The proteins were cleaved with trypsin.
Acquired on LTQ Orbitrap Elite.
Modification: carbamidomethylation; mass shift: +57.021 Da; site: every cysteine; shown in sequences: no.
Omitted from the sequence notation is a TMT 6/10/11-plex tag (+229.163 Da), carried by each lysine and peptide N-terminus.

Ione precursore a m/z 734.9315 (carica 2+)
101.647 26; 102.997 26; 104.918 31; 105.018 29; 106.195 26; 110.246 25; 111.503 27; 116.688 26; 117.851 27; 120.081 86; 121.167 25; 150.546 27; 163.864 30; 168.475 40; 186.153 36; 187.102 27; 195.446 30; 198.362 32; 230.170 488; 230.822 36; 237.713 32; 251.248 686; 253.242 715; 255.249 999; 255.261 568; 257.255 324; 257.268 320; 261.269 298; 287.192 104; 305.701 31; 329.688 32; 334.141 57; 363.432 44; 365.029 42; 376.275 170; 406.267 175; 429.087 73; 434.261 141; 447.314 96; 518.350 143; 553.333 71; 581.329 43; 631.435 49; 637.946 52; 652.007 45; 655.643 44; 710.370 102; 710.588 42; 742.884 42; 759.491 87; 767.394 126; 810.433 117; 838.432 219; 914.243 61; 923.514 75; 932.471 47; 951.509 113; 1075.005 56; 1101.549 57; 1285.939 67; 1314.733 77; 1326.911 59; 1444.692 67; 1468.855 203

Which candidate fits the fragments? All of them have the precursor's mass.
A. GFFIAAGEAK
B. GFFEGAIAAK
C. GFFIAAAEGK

B.

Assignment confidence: 0.99
Ions assigned: immonium F (120.081), tag ion (230.170), b1 (287.192), internal-FEG (334.141), y1 (376.275), a2 (406.267), b2 (434.261), y2 (447.314), y3 (518.350), a3 (553.333), b3 (581.329), y4 (631.435), b4 (710.370), y6 (759.491), b5 (767.394), a6 (810.433), b6 (838.432), a7 (923.514), b7 (951.509), p (1468.855)